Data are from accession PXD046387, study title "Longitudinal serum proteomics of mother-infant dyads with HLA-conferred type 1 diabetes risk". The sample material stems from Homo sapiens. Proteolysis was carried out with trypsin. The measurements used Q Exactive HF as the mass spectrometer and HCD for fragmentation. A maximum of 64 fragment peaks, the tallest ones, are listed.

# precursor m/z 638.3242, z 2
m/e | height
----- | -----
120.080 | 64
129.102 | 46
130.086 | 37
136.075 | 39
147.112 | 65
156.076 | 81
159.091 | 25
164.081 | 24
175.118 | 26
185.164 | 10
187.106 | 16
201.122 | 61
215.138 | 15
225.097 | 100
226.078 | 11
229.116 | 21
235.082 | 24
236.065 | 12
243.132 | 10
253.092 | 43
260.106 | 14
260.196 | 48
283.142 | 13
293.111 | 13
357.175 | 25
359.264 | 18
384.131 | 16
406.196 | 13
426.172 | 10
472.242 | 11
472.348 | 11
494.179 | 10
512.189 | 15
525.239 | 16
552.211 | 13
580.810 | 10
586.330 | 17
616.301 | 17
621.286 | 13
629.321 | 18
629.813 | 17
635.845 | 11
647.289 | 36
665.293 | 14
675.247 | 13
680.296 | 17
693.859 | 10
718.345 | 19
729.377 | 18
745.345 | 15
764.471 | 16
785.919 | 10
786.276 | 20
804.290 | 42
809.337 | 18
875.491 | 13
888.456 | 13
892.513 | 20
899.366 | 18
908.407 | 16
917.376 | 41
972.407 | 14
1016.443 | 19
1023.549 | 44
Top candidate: N(+0.98)HMQYEIVIK
Chance of being right: 99%
Modified residues: deamidation on N1 | Calculated monoisotopic mass: 1274.6329 Da | Precursor error: +0.7 ppm | Bond coverage: 9 of 9 | Source protein: Inter-alpha-trypsin inhibitor heavy chain H1 (ITIH1, P19827) | Protein positions: 171-180 | Precursor neutral mass: 1274.634 Da | Order taken from the database: none
Annotated peaks:
129.102  y1-H2O
130.086  y1-NH3
136.075  Y immonium
147.112  y1
215.138  internal EI-CO
225.097  a2
235.082  b2-H2O
236.065  b2-NH3
243.132  internal EI
253.092  b2
260.106  internal MQ
260.196  y2
293.111  internal YE
359.264  y3
384.131  b3
406.196  internal YEI
472.348  y4
494.179  b4-H2O
512.189  b4
552.211  internal MQYE
580.810  y9++
629.321  parent-H2O++
629.813  parent-NH3++
675.247  b5
786.276  b6-H2O
804.290  b6
875.491  y7-NH3
892.513  y7
899.366  b7-H2O
917.376  b7
1016.443  b8
1023.549  y8